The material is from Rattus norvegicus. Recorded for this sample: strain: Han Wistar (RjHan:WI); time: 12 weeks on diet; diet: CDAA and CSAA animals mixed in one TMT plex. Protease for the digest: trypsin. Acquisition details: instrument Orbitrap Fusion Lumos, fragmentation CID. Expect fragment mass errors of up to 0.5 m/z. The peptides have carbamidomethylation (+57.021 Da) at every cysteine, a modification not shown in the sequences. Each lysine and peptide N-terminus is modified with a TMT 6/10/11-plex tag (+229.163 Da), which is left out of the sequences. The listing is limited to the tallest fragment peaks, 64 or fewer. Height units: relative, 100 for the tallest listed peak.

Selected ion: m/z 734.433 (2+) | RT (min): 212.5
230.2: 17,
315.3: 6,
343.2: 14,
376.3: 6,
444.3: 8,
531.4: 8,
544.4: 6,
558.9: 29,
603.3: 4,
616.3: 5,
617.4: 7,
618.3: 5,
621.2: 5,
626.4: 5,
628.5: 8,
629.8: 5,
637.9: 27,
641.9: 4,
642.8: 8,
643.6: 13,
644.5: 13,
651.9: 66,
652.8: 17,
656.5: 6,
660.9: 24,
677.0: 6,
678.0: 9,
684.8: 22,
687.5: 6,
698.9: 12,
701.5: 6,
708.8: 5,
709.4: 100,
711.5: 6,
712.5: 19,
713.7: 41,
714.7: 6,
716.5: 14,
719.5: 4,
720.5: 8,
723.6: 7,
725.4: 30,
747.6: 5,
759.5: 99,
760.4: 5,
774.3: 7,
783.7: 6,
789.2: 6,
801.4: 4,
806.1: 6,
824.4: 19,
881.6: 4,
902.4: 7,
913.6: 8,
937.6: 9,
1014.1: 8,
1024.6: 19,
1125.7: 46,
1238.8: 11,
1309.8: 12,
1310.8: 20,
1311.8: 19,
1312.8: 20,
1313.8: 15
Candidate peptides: {"LTSIDKWF": "99%"}
Mods: only the fixed ones; Calculated monoisotopic mass: 1466.8539 Da; Cleavages seen: 7 of 7; Termini: one end was not made by the enzyme
Labelled peaks:
y3	709.4
y4	824.4
y5	937.6
y6	1024.6
y7	1125.7
b1	343.2
b2	444.3
b3	531.4
b5	759.5
b6 2+	558.9
b7 2+	651.9
b4-H2O	626.4
a1	315.3
p-H2O 2+	725.4
b5 13C	760.4